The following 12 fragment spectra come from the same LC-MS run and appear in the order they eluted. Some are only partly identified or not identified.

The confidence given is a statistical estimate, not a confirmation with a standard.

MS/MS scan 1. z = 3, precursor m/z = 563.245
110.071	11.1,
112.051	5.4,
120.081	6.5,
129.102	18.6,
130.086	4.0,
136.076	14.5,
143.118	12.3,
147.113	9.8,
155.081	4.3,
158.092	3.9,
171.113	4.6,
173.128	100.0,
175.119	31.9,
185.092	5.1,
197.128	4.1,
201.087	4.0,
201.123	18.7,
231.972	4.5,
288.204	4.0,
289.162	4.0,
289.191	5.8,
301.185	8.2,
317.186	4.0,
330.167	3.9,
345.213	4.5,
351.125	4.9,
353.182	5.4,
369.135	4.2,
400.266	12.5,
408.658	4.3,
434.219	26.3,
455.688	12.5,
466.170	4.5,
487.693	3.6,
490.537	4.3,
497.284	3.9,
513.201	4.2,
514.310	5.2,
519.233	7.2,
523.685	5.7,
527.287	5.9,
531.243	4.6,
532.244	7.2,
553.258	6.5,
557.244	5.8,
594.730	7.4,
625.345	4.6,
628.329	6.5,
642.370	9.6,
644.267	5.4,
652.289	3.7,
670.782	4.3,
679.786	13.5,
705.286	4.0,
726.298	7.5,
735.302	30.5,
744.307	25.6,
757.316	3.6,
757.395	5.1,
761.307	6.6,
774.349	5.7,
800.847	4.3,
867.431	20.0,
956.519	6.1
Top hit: SIEAVYDDDQNPKR with a calcium ion in place of two protons (+37.947 Da); the site is not settled [highly likely]
Fragment matches:
175.119	y1
400.266	y3
514.310	y4
642.370	y5
757.395	y6
513.201	y8^2
594.730	y9^2
644.267	y10^2
679.786	y11^2
744.307	y12^2
800.847	y13^2
201.123	b2
330.167	b3
757.316	b13^2
158.092	y1-17
497.284	y4-17
625.345	y5-17
670.782	y11-18^2
735.302	y12-18^2
173.128	a2
557.244	p-18^3
143.118	internal-AV-28
171.113	internal-AV
201.087	internal-EA
136.076	immonium Y

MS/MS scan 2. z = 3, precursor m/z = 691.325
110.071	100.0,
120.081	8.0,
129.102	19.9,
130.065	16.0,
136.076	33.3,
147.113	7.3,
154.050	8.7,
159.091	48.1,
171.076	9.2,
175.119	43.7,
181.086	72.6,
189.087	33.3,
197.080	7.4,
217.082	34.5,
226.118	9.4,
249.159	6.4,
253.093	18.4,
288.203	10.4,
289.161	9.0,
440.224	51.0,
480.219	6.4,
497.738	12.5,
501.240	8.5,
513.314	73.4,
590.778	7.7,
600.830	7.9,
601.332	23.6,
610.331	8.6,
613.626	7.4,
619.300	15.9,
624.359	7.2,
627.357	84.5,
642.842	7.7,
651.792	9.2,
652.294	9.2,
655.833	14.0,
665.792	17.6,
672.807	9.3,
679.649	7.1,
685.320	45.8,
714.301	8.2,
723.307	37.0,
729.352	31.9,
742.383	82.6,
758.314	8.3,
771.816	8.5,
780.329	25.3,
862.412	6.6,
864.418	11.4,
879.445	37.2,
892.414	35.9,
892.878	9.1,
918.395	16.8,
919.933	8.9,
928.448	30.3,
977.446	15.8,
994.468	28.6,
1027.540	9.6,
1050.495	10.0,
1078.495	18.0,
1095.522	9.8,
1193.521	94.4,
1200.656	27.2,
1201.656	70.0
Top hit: SEAGRVEYWDHN[+0.9840]NPQIR [almost certain]
Modifications: deamidation on N12
Calculated monoisotopic mass: 2070.9508 Da
Share of listed intensity explained: 74%
Fragment matches:
175.119	y1
288.203	y2
513.314	y4
627.357	y5
742.383	y6
879.445	y7
440.224	y7^2
994.468	y8
497.738	y8^2
590.778	y9^2
864.418	y13^2
928.448	y15^2
619.300	y15^3
217.082	b2
501.240	b5
729.352	b7
892.414	b8
1078.495	b9
1193.521	b10
665.792	b11^2
723.307	b12^2
780.329	b13^2
892.878	b15^2
610.331	y5-17
862.412	y7-17
977.446	y8-17
919.933	y15-17^2
714.301	b12-18^2
771.816	b13-17^2
189.087	a2
1050.495	a9
685.320	p-18^3
226.118	internal-PQ
253.093	internal-DH
110.071	immonium H
136.076	immonium Y
159.091	immonium W

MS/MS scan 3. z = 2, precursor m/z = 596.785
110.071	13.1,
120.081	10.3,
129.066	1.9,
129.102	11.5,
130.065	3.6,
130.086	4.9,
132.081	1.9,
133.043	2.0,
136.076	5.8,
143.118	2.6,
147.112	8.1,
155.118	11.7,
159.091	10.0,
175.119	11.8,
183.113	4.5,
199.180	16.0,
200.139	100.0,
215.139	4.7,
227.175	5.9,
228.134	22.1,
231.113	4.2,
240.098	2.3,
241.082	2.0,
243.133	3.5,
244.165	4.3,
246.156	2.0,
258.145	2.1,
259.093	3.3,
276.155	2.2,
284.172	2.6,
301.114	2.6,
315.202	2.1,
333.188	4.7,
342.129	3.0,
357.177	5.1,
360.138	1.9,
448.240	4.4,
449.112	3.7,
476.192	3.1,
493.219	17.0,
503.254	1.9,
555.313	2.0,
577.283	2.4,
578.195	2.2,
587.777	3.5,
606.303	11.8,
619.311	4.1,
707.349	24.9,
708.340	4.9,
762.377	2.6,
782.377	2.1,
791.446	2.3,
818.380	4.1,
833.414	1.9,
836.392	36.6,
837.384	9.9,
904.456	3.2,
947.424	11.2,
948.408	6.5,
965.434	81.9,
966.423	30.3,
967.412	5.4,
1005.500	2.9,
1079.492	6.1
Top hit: NLEM[+15.9949]REQEK [about even]
Fragment matches:
147.112	y1
276.155	y2
836.392	y6
965.434	y7
228.134	b2
357.177	b3
129.102	y1-18
130.086	y1-17
258.145	y2-18
818.380	y6-18
947.424	y7-18
948.408	y7-17
200.139	a2
587.777	p-18^2
215.139	internal-LE-28
243.133	internal-LE

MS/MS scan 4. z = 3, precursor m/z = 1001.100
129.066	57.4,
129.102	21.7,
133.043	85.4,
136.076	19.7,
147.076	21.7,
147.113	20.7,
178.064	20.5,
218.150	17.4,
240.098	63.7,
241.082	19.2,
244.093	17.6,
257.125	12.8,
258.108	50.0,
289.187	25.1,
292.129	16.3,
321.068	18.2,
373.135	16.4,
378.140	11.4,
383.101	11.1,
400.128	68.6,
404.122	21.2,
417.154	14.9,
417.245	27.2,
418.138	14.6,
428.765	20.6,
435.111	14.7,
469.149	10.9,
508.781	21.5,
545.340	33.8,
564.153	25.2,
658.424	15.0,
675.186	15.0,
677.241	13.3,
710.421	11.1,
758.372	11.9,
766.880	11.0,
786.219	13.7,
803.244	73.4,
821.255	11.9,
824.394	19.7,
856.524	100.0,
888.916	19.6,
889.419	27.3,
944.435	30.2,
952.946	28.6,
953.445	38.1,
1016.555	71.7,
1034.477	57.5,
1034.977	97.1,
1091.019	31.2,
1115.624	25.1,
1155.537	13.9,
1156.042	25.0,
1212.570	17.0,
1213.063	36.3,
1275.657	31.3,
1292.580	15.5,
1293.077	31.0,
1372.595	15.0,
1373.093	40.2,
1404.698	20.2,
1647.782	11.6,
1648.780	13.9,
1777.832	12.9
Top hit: EQC[+57.0215]C[+57.0215]NELYQEDQEC[+57.0215]VC[+57.0215]PTLKQAAK [more likely than not]
Fragment matches:
147.113	y1
218.150	y2
289.187	y3
417.245	y4
545.340	y5
658.424	y6
856.524	y8
428.765	y8^2
1016.555	y9
508.781	y9^2
1115.624	y10
1275.657	y11
1404.698	y12
766.880	y13^2
1647.782	y14
824.394	y14^2
888.916	y15^2
952.946	y16^2
1034.477	y17^2
1091.019	y18^2
1155.537	y19^2
1212.570	y20^2
1292.580	y21^2
1372.595	y22^2
258.108	b2
418.138	b3
821.255	b6
129.102	y1-18
758.372	y13-17^2
944.435	y16-17^2
240.098	b2-18
241.082	b2-17
400.128	b3-18
675.186	b5-17
803.244	b6-18
244.093	internal-NE
292.129	internal-YQ
321.068	internal-C[+57.0215]C[+57.0215]
373.135	internal-QED
404.122	internal-C[+57.0215]NE
435.111	internal-C[+57.0215]C[+57.0215]N
564.153	internal-C[+57.0215]C[+57.0215]NE
133.043	immonium C(cam)
136.076	immonium Y
889.419	y15^2 13C
953.445	y16^2 13C
1034.977	y17^2 13C
1156.042	y19^2 13C
1213.063	y20^2 13C
1293.077	y21^2 13C
1373.093	y22^2 13C
1648.780	y14 13C

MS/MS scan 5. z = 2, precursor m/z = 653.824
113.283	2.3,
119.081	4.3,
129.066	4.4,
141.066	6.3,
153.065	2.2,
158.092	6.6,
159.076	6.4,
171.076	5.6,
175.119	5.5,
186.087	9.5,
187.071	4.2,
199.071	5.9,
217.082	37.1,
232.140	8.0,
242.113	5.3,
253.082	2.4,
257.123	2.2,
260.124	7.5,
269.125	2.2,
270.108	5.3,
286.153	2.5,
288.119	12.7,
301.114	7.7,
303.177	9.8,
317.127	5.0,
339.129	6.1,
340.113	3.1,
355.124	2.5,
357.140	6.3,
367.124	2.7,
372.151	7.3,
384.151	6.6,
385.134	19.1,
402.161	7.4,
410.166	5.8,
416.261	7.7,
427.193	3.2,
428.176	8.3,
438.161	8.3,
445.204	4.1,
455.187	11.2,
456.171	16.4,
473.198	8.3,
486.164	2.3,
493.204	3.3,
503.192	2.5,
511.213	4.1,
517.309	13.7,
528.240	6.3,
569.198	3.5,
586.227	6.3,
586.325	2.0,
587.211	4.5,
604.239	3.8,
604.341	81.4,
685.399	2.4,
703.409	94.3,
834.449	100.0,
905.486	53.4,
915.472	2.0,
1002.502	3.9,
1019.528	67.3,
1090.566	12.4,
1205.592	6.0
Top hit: TN[+0.9840]ANAMVSTLAGR [almost certain]
Modifications: deamidation on N2
Calculated monoisotopic mass: 1305.6347 Da
Share of listed intensity explained: 87%
Fragment matches:
175.119	y1
232.140	y2
303.177	y3
416.261	y4
517.309	y5
604.341	y6
703.409	y7
834.449	y8
905.486	y9
1019.528	y10
1090.566	y11
1205.592	y12
217.082	b2
288.119	b3
402.161	b4
473.198	b5
604.239	b6
158.092	y1-17
286.153	y3-17
586.325	y6-18
685.399	y7-18
1002.502	y10-17
199.071	b2-18
270.108	b3-18
384.151	b4-18
385.134	b4-17
455.187	b5-18
456.171	b5-17
586.227	b6-18
587.211	b6-17
260.124	a3
445.204	a5
129.066	internal-AG
159.076	internal-N[+0.9840]A-28
186.087	internal-AN
187.071	internal-N[+0.9840]A
257.123	internal-ANA
301.114	internal-N[+0.9840]AN
317.127	internal-NAM
372.151	internal-N[+0.9840]ANA

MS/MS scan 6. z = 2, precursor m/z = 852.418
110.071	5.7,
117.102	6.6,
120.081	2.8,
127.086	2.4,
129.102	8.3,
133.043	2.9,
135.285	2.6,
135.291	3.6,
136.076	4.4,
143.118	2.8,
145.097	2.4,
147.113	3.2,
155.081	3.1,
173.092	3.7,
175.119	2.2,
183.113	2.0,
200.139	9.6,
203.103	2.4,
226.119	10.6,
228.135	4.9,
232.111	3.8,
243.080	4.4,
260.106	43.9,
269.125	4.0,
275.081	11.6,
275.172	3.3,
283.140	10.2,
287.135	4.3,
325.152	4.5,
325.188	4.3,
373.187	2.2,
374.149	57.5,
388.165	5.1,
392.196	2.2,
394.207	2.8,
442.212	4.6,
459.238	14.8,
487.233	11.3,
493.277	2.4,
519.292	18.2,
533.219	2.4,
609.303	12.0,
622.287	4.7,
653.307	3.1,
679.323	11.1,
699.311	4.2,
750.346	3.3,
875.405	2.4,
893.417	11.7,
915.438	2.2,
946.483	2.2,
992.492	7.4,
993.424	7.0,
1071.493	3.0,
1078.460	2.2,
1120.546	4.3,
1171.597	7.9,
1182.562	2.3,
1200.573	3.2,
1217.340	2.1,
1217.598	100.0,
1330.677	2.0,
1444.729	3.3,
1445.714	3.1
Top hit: VC[+57.0215]NIPQVS[+27.9949]VC[+57.0215]PFQK [highly likely]
Modifications: carbamidomethylation on C2, formylation on S8 and carbamidomethylation on C10
Calculated monoisotopic mass: 1702.8171 Da
Share of listed intensity explained: 75%
Fragment matches:
147.113	y1
275.172	y2
519.292	y4
679.323	y5
893.417	y7
992.492	y8
1120.546	y9
1217.598	y10
609.303	y10^2
1330.677	y11
1444.729	y12
260.106	b2
374.149	b3
487.233	b4
129.102	y1-18
875.405	y7-18
1200.573	y10-17
232.111	a2
459.238	a4
200.139	internal-NI-28
226.119	internal-PQ
228.135	internal-NI
275.081	internal-C[+57.0215]N
325.188	internal-NIP
373.187	internal-PFQ
388.165	internal-C[+57.0215]NI
533.219	internal-C[+57.0215]PFQ
699.311	internal-PQVS[+27.9949]VC[+57.0215]
120.081	immonium F
133.043	immonium C(cam)

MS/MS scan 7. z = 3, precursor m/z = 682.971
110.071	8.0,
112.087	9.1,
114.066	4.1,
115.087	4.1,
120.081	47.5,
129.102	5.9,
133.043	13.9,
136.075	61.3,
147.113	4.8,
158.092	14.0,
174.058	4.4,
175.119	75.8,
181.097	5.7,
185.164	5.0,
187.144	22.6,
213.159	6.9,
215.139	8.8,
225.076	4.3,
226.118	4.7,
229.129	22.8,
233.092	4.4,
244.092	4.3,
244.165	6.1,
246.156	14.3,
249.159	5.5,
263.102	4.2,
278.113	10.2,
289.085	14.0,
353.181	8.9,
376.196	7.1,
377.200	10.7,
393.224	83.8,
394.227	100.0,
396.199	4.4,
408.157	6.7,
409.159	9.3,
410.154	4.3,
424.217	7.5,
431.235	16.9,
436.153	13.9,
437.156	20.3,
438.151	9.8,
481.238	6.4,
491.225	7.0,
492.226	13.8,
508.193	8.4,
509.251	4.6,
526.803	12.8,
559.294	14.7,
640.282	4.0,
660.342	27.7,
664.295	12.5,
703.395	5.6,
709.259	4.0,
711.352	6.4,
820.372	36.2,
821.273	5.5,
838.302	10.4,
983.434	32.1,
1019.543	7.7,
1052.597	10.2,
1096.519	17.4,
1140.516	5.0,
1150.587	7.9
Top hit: YNMN[+0.9840]ANEILYC[+57.0215]TQGQAR [about even] or YNMNAN[+0.9840]EILYC[+57.0215]TQGQAR [less likely]
These differ only in where the modification sits.
Fragment matches (first sequence):
175.119	y1
246.156	y2
431.235	y4
559.294	y5
660.342	y6
820.372	y7
983.434	y8
492.226	y8^2
1096.519	y9
278.113	b2
709.259	b6
838.302	b7
158.092	y1-17
229.129	y2-17
821.273	b7-17
244.092	internal-NE
112.087	immonium R-17
133.043	immonium C(cam)
136.075	immonium Y

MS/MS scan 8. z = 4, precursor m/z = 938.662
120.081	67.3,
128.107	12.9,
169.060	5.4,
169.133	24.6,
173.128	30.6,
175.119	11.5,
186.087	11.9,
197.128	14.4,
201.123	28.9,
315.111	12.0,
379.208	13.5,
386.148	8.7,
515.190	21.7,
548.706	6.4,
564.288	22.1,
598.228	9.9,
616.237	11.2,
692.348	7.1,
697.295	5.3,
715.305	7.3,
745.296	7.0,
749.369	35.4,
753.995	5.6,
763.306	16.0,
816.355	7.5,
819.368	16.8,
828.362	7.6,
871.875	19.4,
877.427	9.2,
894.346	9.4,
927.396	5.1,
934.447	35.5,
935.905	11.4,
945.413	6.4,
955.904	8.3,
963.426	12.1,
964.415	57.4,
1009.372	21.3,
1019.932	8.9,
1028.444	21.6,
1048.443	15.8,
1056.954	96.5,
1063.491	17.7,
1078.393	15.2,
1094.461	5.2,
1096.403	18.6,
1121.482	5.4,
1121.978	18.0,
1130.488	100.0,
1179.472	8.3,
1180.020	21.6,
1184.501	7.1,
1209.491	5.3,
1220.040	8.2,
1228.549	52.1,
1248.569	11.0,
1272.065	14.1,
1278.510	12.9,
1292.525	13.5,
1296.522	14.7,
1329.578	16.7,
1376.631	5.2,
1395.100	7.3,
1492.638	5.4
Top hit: VTPGC[+57.0215]AETFMDSPVFGQGQSQEQGQEGQGQGQGFR and a sodium ion in place of a proton (+21.982 Da), position not fixed by the fragments [highly likely]
Fragment matches:
175.119	y1
379.208	y3
564.288	y5
692.348	y6
749.369	y7
877.427	y8
934.447	y9
1063.491	y10
1248.569	y12
1376.631	y13
828.362	y15^2
871.875	y16^2
935.905	y17^2
964.415	y18^2
1028.444	y19^2
1056.954	y20^2
1130.488	y21^2
1180.020	y22^2
1228.549	y23^2
1272.065	y24^2
1329.578	y25^2
1395.100	y26^2
201.123	b2
715.305	b7
816.355	b8
963.426	b9
1094.461	b10
1209.491	b11
1296.522	b12
1492.638	b14
927.396	y17-17^2
955.904	y18-17^2
1019.932	y19-17^2
1048.443	y20-17^2
1121.482	y21-18^2
1121.978	y21-17^2
1220.040	y23-17^2
697.295	b7-18
945.413	b9-18
1278.510	b12-18
173.128	a2
169.133	internal-PV-28
186.087	internal-GQ
197.128	internal-PV
315.111	internal-PGC[+57.0215]
386.148	internal-PGC[+57.0215]A
515.190	internal-PGC[+57.0215]AE
616.237	internal-PGC[+57.0215]AET
120.081	immonium F

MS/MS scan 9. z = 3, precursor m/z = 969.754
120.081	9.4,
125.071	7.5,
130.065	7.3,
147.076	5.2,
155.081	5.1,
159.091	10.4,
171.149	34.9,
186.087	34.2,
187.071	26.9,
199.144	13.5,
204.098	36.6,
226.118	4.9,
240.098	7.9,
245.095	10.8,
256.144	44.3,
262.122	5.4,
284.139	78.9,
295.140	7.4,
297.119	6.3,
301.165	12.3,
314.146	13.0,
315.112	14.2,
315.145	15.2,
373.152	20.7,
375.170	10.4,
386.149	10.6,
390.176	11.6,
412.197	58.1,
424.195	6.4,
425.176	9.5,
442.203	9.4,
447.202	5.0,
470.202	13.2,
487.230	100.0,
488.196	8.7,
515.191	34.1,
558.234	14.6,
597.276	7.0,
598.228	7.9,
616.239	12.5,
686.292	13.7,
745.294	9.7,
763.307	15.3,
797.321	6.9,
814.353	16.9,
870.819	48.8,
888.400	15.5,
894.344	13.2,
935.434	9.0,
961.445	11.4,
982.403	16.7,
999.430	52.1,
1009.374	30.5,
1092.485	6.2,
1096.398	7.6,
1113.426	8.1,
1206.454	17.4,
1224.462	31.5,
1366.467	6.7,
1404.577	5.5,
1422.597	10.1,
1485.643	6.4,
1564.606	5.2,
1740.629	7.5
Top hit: VVPGC[+57.0215]AETFMDSQPM[+15.9949]QGQQQGQPWQG [more likely than not] or VVPGC[+57.0215]AETFMDSQP[+15.9949]MQGQQQGQPWQG [less likely]
These differ only in where the modification sits.
Fragment matches (first sequence):
204.098	y2
390.176	y3
487.230	y4
1485.643	y13
199.144	b2
961.445	b9
1092.485	b10
1422.597	b13
186.087	y2-18
187.071	y2-17
373.152	y3-17
470.202	y4-17
171.149	a2
314.146	internal-QGQ
315.112	internal-PGC[+57.0215]
386.149	internal-PGC[+57.0215]A
412.197	internal-QPW
442.203	internal-QGQQ
515.191	internal-PGC[+57.0215]AE
558.234	internal-PM[+15.9949]QGQ
616.239	internal-PGC[+57.0215]AET
686.292	internal-PM[+15.9949]QGQQ
120.081	immonium F
159.091	immonium W

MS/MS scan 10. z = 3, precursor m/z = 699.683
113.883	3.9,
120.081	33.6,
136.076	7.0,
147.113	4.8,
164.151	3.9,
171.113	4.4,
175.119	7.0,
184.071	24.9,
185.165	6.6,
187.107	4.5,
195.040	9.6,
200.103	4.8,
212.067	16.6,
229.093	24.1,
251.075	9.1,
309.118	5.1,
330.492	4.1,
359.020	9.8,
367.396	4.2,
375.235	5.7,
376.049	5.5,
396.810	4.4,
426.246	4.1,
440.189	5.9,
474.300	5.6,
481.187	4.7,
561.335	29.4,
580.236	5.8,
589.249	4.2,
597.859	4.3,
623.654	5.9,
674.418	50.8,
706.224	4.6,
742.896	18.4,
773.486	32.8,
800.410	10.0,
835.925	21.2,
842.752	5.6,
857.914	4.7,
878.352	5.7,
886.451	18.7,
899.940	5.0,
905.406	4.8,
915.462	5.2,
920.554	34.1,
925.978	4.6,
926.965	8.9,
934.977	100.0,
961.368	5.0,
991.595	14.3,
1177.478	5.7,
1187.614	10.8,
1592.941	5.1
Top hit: NNPTADGSAQQAFVISVISR, carrying a sodium ion in place of a proton (+21.982 Da) at an undetermined site [highly likely]
Fragment matches:
175.119	y1
375.235	y3
474.300	y4
561.335	y5
674.418	y6
773.486	y7
920.554	y8
991.595	y9
800.410	y15^2
835.925	y16^2
886.451	y17^2
934.977	y18^2
623.654	y18^3
229.093	b2
1177.478	b12
925.978	y18-18^2
212.067	b2-17
309.118	b3-17
961.368	b10-17
187.107	internal-SV
200.103	internal-AQ
120.081	immonium F

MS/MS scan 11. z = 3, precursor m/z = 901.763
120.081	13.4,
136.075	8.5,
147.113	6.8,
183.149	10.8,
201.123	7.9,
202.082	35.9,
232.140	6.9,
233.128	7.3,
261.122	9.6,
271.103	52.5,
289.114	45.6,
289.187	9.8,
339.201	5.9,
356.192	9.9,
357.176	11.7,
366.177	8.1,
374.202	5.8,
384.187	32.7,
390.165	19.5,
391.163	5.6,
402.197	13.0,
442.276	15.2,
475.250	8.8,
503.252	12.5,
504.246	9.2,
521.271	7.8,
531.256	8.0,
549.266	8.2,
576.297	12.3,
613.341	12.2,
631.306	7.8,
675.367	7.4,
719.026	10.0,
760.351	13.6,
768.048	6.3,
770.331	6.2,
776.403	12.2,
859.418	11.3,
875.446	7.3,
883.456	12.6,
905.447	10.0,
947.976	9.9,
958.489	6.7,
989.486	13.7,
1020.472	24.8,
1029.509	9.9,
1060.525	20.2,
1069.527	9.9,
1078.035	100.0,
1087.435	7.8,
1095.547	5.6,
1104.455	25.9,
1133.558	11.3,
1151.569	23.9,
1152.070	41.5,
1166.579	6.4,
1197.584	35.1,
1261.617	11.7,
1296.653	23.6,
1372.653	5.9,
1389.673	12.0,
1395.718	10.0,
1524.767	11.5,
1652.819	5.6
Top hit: PGAQATDEYGNPIQQLDEYGNPIGR [highly likely]
Modifications: none
Calculated monoisotopic mass: 2702.2572 Da
Share of listed intensity explained: 19%
Fragment matches:
232.140	y2
442.276	y4
613.341	y6
776.403	y7
905.447	y8
1020.472	y9
1133.558	y10
1261.617	y11
631.306	y11^2
1389.673	y12
770.331	b8
1104.455	b11
1372.653	y12-17
1087.435	b11-17
136.075	immonium Y

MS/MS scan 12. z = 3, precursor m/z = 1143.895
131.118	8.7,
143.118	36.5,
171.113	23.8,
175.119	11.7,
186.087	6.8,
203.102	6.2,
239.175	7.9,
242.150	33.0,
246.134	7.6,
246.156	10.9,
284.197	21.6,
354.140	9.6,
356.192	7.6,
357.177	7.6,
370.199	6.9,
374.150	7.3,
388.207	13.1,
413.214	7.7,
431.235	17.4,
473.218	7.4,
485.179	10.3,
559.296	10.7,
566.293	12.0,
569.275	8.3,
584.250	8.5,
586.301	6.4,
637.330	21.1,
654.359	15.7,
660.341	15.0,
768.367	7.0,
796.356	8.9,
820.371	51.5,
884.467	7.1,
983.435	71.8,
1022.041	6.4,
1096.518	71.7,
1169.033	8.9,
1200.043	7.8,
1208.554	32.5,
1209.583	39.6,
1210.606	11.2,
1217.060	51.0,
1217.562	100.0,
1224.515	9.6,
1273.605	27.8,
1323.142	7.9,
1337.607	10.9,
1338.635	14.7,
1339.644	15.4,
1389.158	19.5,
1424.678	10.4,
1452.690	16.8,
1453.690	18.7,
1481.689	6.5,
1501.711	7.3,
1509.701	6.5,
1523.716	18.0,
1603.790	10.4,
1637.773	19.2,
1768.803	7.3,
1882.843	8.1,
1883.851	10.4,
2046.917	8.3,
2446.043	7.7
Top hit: GILQGNAMVLPK[+162.0528]YNMNANEILYC[+57.0215]TQGQAR [more likely than not]
Fragment matches:
175.119	y1
246.156	y2
431.235	y4
559.296	y5
660.341	y6
820.371	y7
983.435	y8
1096.518	y9
1338.635	y11
1452.690	y12
1523.716	y13
1637.773	y14
1768.803	y15
1882.843	y16
1217.060	y19^2
1273.605	y20^2
1323.142	y21^2
1509.701	y25^2
171.113	b2
284.197	b3
654.359	b7
884.467	b9
1208.554	y19-17^2
566.293	b6-17
637.330	b7-17
768.367	b8-17
143.118	a2
186.087	internal-QG
242.150	internal-LQ
357.177	internal-NEI
374.150	internal-GNAM
388.207	internal-PK[+162.0528]
413.214	internal-LQGN
796.356	internal-PK[+162.0528]YNM
1217.562	y19^2 13C
1339.644	y11 13C
1453.690	y12 13C
1883.851	y16 13C

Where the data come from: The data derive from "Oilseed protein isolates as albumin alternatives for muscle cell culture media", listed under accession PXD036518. Alkaline extraction (pH 12.5), acid precipitation (pH 4.5), resolubilization at pH 7.2, 3 kDa ultrafiltration; DTT/IAA, S-trap trypsin digestion; nanoLC C18 100-min gradient, Orbitrap Exploris 480 DDA. Conditions of this sample: organism: Brassica napus; material: rapeseed protein isolate; extract: alkaline extraction, acid precipitation, soluble at pH 7.2, ultrafiltration 3 kDa. Digestion was done with trypsin. Fragmentation: HCD; instrument: Orbitrap Exploris 480.